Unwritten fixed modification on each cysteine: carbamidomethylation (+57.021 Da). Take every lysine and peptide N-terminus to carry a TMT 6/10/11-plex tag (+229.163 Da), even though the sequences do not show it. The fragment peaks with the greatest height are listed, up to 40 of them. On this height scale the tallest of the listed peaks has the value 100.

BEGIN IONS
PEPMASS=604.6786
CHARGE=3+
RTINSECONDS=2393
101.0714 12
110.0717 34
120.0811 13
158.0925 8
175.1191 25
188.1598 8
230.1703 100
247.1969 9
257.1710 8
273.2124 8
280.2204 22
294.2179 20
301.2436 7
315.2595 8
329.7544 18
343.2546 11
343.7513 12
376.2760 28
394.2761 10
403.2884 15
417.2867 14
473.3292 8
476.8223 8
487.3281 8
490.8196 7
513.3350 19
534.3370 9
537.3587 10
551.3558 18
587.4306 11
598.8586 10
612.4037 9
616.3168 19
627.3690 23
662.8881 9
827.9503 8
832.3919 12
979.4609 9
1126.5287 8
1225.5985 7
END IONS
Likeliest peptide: KVFFSEGAQANR
Confidence: very high
PTMs: only the fixed ones; Formula: C76[13C]8H132N20[15N]2O22; Monoisotopic mass: 1811.0096 Da; Intensity explained: 54%; Bonds covered: 9 of 11; Protein: Methylcrotonoyl-CoA carboxylase subunit alpha, mitochondrial (Mccc1, Q99MR8); Position in protein: 692-703; Organism: Mus musculus; Stretches of unproven order: Q9-N11
Peak annotations:
175.1191,y1
616.3168,y6
832.3919,y8
979.4609,y9
1126.5287,y10
1225.5985,y11
587.4306,b1
294.2179,b1²⁺
343.7513,b2²⁺
417.2867,b3²⁺
490.8196,b4²⁺
534.3370,b5²⁺
598.8586,b6²⁺
627.3690,b7²⁺
662.8881,b8²⁺
158.0925,y1-NH3
101.0714,imm. Q
120.0811,imm. F
230.1703,cleaved tag

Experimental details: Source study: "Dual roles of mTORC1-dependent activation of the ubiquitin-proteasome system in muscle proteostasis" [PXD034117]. Material from Mus musculus was analysed. Recorded for this sample: material: skeletal muscle. Cleaved with trypsin. Acquired on Q Exactive HF.